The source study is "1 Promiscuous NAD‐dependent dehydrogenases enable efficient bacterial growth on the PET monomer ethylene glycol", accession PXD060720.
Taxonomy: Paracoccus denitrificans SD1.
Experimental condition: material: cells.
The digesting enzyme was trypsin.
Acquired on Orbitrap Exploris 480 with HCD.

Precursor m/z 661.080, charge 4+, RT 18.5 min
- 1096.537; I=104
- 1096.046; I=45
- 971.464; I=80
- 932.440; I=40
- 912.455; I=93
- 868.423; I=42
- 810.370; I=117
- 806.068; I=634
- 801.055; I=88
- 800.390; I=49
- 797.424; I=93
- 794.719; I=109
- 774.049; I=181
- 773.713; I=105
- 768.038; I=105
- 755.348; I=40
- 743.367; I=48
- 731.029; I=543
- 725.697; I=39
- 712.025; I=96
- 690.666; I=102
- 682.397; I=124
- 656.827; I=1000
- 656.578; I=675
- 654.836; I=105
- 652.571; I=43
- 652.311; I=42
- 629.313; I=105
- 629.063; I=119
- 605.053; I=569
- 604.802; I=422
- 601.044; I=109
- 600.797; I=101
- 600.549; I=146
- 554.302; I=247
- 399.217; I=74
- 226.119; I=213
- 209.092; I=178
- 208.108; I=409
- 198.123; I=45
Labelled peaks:
554.302  y5
682.397  y6
797.424  y7
399.217  y7²⁺
912.455  y8
654.836  y13²⁺
868.423  y17²⁺
712.025  y21³⁺
1096.046  y22²⁺
731.029  y22³⁺
773.713  y23³⁺
806.068  y24³⁺
604.802  y24⁴⁺
629.063  y25⁴⁺
226.119  b2
208.108  b2-H2O
209.092  b2-NH3
971.464  b20-H2O²⁺
198.123  a2
656.578  parent-H2O⁴⁺
656.827  parent-NH3⁴⁺
605.053  y24⁴⁺+i
629.313  y25⁴⁺+i
774.049  y23³⁺+i
Sequences that fit:
#1 QPPQGGGQRPWGSPGGGKDDKPQGPR (90%)
Bond coverage: 11 of 25
Taxon: Paracoccus denitrificans